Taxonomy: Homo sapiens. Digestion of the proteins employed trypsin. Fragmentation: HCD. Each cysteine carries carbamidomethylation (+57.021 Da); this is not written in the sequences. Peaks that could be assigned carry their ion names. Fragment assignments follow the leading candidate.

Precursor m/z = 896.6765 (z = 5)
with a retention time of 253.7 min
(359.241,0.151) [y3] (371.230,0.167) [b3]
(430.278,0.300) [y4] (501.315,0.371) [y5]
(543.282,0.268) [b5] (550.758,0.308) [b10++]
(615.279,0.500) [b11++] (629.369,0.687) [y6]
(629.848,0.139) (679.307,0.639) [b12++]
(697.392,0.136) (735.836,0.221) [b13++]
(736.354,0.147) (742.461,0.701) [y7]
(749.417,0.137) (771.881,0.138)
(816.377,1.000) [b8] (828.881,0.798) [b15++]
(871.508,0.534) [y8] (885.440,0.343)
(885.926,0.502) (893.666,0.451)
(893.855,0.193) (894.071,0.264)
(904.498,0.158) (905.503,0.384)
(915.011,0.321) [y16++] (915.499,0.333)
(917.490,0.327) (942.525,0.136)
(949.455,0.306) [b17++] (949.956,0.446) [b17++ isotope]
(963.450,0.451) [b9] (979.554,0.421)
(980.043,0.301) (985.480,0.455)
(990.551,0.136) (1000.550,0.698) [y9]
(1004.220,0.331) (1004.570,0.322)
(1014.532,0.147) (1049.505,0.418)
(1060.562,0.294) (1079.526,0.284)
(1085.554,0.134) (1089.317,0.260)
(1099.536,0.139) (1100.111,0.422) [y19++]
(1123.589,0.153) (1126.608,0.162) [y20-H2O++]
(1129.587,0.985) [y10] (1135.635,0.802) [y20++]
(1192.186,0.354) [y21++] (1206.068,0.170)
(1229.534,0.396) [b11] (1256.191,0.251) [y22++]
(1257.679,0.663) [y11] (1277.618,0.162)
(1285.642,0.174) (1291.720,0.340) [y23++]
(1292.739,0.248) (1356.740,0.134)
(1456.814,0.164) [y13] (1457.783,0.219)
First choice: KLEGDASDFHEQIADLQAQIAELKMQLAKKEEELQAALAR (99%)
Modified residues: none | Monoisotopic mass: 4478.3115 Da | Precursor mass error: +7.7 ppm | Source protein: Myosin-11 (MYH11, P35749) | Residues whose order the peaks leave open: K1-E3, G4-D5, A6-D8, A14-D15, L16-Q17, E22-K24, M25-L27, A28-K29, L38-R40